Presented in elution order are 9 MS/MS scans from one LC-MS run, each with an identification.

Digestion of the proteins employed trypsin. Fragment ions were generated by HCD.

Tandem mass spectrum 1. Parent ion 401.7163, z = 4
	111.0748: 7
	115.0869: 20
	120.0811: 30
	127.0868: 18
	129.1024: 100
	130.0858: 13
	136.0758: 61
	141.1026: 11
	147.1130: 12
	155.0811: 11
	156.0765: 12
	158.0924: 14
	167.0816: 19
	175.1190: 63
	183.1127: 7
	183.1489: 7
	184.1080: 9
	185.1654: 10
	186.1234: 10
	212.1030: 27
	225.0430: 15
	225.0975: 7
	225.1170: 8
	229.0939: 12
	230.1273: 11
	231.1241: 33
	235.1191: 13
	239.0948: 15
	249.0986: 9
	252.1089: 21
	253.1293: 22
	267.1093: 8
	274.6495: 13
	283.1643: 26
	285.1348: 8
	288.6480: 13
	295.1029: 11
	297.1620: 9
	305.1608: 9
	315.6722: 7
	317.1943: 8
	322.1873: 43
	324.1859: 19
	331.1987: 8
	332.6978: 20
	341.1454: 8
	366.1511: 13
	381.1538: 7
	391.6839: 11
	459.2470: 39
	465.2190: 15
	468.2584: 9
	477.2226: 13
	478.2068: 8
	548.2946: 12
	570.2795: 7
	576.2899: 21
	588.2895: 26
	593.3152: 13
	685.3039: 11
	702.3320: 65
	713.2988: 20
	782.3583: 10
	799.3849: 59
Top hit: VKHNNVIPNEHFR 98%
PTMs: none; Molecular formula: C71H110N24O19
Fragment matches: y_1 175.1190 | y_2 322.1873 | y_3 459.2470 | y_3++ 230.1273 | y_4 588.2895 | y_5 702.3320 | y_6 799.3849 | b_5 593.3152 | b_5++ 297.1620 | y_1-NH3 158.0924 | y_2-NH3 305.1608 | y_4-H2O 570.2795 | y_5-NH3 685.3039 | y_6-NH3 782.3583 | y_6-NH3++ 391.6839 | b_5-NH3 576.2899 | b_5-NH3++ 288.6480 | internal PNE 341.1454 | internal HNN 366.1511 | internal NEH 381.1538 | internal HNNV 465.2190 | internal PNEH 478.2068 | immonium F 120.0811

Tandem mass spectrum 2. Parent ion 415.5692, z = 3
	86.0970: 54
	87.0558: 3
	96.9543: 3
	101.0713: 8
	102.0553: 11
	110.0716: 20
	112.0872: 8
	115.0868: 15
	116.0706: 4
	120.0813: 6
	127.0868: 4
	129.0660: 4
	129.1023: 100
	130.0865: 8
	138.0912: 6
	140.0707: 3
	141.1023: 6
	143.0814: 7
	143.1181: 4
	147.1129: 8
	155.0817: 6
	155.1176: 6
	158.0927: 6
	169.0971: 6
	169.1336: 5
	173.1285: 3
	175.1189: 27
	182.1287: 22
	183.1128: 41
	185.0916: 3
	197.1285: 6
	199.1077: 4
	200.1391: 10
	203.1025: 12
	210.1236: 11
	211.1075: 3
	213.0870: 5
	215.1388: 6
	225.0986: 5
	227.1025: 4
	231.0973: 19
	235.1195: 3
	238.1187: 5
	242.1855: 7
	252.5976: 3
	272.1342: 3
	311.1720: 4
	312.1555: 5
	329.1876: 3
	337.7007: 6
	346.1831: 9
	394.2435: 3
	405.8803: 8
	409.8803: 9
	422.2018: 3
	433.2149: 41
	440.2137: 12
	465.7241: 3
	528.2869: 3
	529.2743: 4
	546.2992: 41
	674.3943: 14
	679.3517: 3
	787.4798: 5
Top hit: QVTELKLSGNR 99%
PTMs: none; Molecular formula: C52H93N17O18
Fragment matches: y_1 175.1189 | y_3 346.1831 | y_4 433.2149 | y_5 546.2992 | y_6 674.3943 | y_6++ 337.7007 | y_7 787.4798 | y_7++ 394.2435 | y_1-NH3 158.0927 | y_2-NH3 272.1342 | y_5-H2O 528.2869 | y_5-NH3 529.2743 | b_2-H2O 210.1236 | b_2-NH3 211.1075 | b_3-H2O 311.1720 | b_3-NH3 312.1555 | b_4-H2O 440.2137 | a_1 101.0713 | a_2 200.1391 | immonium L/I 86.0970 | immonium N 87.0558 | immonium E 102.0553 | immonium R-NH3 112.0872

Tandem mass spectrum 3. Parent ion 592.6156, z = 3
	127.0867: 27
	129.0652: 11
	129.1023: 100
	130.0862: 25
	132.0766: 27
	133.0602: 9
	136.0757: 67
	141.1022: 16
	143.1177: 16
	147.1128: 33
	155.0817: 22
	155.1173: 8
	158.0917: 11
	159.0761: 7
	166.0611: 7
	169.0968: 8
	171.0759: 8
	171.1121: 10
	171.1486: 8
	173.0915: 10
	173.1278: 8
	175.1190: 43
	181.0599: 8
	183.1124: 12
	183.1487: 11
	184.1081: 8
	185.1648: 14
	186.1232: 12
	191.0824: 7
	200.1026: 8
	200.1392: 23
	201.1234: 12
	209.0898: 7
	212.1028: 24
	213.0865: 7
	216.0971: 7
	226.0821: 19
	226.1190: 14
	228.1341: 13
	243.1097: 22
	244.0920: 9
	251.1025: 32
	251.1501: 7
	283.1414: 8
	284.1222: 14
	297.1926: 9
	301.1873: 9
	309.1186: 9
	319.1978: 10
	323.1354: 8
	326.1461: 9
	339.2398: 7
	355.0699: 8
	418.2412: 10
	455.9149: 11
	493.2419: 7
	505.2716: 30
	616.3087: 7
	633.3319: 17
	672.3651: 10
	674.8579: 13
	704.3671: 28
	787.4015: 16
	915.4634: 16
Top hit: NQTEPGGLGAM[Oxidation]AQSAATR 90%
PTMs: oxidation on M11; Molecular formula: C70H118N24O28S
Fragment matches: y_1 175.1190 | y_4 418.2412 | y_5 505.2716 | y_6 633.3319 | y_7 704.3671 | b_2 243.1097 | y_1-NH3 158.0917 | y_6-NH3 616.3087 | y_8-CH4SO 787.4015 | y_10-CH4SO 915.4634 | b_2-NH3 226.0821 | b_3-H2O 326.1461

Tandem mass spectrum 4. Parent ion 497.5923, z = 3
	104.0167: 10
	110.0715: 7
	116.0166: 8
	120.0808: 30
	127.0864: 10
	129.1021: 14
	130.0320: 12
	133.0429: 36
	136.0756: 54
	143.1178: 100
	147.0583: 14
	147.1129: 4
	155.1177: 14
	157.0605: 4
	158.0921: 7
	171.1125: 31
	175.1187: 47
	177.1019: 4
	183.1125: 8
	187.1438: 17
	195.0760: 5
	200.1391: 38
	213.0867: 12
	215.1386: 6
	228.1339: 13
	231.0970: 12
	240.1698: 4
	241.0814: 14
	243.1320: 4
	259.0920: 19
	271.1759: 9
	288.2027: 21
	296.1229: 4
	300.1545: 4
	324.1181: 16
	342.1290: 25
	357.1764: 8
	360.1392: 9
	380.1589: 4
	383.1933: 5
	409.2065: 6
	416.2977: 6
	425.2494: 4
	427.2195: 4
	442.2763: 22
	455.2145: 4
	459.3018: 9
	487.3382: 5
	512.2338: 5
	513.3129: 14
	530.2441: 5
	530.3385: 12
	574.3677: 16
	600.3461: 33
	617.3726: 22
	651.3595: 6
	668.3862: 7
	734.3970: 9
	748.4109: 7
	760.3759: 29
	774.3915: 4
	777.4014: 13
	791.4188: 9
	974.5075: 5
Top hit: NGLEETIC[Carbamidomethyl]SAKIR 98%
PTMs: carbamidomethylation on C8; Molecular formula: C61H107N19O22S
Fragment matches: y_1 175.1187 | y_2 288.2027 | y_3 416.2977 | y_4 487.3382 | y_5 574.3677 | y_6 734.3970 | y_1-NH3 158.0921 | y_2-NH3 271.1759 | y_3-NH3++ 200.1391 | immonium C(cam) 133.0429

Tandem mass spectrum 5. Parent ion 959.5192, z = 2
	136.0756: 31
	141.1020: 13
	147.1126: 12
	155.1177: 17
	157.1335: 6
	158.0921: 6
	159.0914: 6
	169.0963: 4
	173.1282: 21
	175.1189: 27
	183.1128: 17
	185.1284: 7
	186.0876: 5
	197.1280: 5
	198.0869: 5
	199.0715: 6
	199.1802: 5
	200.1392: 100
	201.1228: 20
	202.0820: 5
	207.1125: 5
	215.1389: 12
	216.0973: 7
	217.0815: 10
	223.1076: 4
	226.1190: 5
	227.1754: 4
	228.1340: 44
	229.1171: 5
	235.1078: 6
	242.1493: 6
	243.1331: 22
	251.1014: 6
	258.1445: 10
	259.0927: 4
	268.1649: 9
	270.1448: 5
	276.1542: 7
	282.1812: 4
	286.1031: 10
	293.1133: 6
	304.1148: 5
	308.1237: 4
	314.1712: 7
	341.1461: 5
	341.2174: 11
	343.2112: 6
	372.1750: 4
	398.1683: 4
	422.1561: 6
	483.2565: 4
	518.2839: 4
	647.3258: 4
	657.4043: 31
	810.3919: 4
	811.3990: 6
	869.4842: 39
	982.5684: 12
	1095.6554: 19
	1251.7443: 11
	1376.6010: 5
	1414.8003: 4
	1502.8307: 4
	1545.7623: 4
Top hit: SISESYGVLIPDQGIALR 90%
PTMs: none; Molecular formula: C85H140N22O28
Fragment matches: y_1 175.1189 | y_6 657.4043 | y_8 869.4842 | y_9 982.5684 | y_10 1095.6554 | y_12 1251.7443 | y_13 1414.8003 | b_2 201.1228 | y_1-NH3 158.0921 | b_2-H2O 183.1128 | b_3-H2O 270.1448 | a_2 173.1282 | internal GIA 242.1493 | internal SES-H2O 286.1031 | internal SES 304.1148 | internal SYG 308.1237 | internal PDQ 341.1461 | internal PDQG 398.1683 | immonium Y 136.0756
Apparently also in the isolation window: NILEASFNTDYEEIEK (2+), giving y_1 147.1126 | b_2 228.1340 | y_2 276.1542 | b_3 341.2174 | y_4 518.2839 | y_5 647.3258 | y_6 810.3919

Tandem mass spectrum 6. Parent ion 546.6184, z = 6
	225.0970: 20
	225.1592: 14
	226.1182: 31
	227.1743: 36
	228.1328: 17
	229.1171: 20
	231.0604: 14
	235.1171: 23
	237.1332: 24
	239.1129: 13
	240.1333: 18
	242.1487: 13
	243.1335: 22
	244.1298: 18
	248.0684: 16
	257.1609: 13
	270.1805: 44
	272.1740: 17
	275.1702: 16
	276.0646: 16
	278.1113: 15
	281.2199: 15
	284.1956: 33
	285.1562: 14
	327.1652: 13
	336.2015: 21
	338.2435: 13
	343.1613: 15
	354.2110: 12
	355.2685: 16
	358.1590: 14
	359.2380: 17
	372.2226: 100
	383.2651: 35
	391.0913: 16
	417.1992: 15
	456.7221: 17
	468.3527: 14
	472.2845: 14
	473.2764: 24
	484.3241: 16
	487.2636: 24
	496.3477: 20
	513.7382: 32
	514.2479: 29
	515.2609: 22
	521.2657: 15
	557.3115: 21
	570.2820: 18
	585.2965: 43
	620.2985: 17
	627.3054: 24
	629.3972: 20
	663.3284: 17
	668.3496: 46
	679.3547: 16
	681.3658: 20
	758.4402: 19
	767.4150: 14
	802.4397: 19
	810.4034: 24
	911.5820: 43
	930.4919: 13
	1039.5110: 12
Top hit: VLLLGLSC[Carbamidomethyl]DDLESHKEWIKDIEAHTPGAK 90%
PTMs: carbamidomethylation on C8; Molecular formula: C145H232N38O46S
Fragment matches: y_3 275.1702 | y_4 372.2226 | y_7 681.3658 | y_8 810.4034 | y_16++ 930.4919 | b_5 496.3477 | y_3-H2O 257.1609 | y_4-H2O 354.2110 | y_5-H2O++ 228.1328 | a_5 468.3527

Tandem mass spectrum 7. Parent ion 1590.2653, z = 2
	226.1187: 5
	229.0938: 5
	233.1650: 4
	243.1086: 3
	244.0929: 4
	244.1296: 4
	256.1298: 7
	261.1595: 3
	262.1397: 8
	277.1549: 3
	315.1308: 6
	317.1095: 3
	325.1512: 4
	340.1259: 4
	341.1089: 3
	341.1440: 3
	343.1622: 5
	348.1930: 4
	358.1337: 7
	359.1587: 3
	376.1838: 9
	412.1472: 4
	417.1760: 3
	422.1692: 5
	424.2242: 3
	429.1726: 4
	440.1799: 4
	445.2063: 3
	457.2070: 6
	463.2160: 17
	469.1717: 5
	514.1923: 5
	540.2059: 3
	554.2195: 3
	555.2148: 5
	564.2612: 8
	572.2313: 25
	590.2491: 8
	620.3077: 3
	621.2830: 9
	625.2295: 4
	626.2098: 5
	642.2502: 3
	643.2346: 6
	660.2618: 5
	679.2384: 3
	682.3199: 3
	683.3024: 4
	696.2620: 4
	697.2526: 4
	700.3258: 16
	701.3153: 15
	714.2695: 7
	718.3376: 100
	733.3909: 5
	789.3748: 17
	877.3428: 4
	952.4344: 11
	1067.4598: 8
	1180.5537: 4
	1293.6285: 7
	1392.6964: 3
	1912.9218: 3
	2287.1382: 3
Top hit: SSQNNEAYLFINDKYVLLDYAPGTSNDK 99%
PTMs: none; Molecular formula: C141H211N35O49
Fragment matches: y_2 262.1397 | y_3 376.1838 | y_4 463.2160 | y_5 564.2612 | y_6 621.2830 | y_7 718.3376 | y_8 789.3748 | y_9 952.4344 | y_10 1067.4598 | y_11 1180.5537 | y_12 1293.6285 | y_13 1392.6964 | y_17 1912.9218 | b_4 417.1760 | b_6 660.2618 | y_2-H2O 244.1296 | y_3-NH3 359.1587 | y_4-H2O 445.2063 | y_7-H2O 700.3258 | y_7-NH3 701.3153 | b_5-NH3 514.1923 | b_6-H2O 642.2502 | b_6-NH3 643.2346 | b_7-NH3 714.2695 | b_8-NH3 877.3428 | internal APG 226.1187 | internal NN 229.0938 | internal LF-CO 233.1650 | internal QN 243.1086 | internal NE 244.0929 | internal PGT 256.1298 | internal LF 261.1595 | internal YL 277.1549 | internal NEA 315.1308 | internal SND 317.1095 | internal NNE-H2O 340.1259 | internal IND 343.1622 | internal AYL 348.1930 | internal NNE 358.1337 | internal YLF 424.2242 | internal NNEA 429.1726 | internal PGTSN 457.2070 | internal PGTSND 572.2313

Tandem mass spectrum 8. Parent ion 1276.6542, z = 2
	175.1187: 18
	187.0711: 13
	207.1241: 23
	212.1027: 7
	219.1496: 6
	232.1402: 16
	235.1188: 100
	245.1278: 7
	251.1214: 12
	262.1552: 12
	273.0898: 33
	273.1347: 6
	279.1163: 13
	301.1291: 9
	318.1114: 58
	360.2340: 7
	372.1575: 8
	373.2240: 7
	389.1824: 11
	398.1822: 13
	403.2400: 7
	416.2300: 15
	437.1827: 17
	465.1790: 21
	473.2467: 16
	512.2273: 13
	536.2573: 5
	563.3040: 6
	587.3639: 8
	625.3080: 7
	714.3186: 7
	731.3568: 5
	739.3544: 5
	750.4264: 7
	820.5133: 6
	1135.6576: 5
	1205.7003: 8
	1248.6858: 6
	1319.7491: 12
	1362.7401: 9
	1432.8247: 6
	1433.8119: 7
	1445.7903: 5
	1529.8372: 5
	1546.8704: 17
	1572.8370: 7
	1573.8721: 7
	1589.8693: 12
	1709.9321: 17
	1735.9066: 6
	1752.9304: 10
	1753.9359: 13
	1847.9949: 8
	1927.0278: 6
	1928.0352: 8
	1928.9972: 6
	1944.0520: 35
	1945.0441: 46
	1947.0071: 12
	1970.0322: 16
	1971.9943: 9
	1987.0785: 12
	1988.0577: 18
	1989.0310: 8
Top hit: NTM[Oxidation]FVPHYNLNANSIIYALKGR 90%
PTMs: oxidation on M3; Molecular formula: C115H178N32O32S
Fragment matches: y_1 175.1187 | y_2 232.1402 | y_3 360.2340 | y_11 1205.7003 | y_12 1319.7491 | y_13 1432.8247 | y_14 1546.8704 | y_15 1709.9321 | y_17 1944.0520 | y_14-NH3 1529.8372 | y_17-NH3 1927.0278 | y_17-NH3 isotope 1928.0352 | y_17 isotope 1945.0441

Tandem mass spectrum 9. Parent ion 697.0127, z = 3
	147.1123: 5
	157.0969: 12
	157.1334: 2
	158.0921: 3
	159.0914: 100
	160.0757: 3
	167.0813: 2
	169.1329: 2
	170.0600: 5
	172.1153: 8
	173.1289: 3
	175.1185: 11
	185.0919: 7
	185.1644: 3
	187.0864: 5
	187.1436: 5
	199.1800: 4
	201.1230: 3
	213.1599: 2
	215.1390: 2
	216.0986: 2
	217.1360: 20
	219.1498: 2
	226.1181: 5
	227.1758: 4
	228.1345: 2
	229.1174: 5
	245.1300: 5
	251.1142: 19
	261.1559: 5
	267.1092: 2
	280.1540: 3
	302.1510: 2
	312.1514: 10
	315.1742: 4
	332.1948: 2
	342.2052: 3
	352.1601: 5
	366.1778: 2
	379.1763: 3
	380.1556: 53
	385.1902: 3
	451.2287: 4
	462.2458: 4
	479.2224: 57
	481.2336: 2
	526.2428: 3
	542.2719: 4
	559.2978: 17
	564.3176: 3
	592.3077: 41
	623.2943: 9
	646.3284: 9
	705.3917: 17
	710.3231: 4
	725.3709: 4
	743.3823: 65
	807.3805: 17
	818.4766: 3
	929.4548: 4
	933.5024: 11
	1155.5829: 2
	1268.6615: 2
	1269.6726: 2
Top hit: [Acetyl]-AHEVILLDYWPSPFGM[Oxidation]R 99%
PTMs: acetylation on the N-terminus and oxidation on M16; Molecular formula: C98H141N23O26S
Fragment matches: y_1 175.1185 | y_3 379.1763 | y_4 526.2428 | y_5 623.2943 | y_5++ 312.1514 | y_6 710.3231 | y_7 807.3805 | b_2 251.1142 | b_3 380.1556 | b_4 479.2224 | b_5 592.3077 | b_6 705.3917 | b_7 818.4766 | b_8 933.5024 | y_1-NH3 158.0921 | y_3-CH4SO 315.1742 | y_4-CH4SO 462.2458 | y_5-CH4SO 559.2978 | y_5-CH4SO++ 280.1540 | y_6-CH4SO 646.3284 | y_7-CH4SO 743.3823 | y_8-CH4SO 929.4548 | a_3 352.1601 | a_4 451.2287 | internal PS-CO 157.0969 | internal PS-H2O 167.0813 | internal PS 185.0919 | internal VI-CO 185.1644 | internal IL-CO 199.1800 | internal EV-CO 201.1230 | internal VI 213.1599 | internal IL 227.1758 | internal EV 229.1174 | internal PF 245.1300 | internal HE 267.1092 | internal PFG 302.1510 | internal HEV 366.1778 | immonium W 159.0914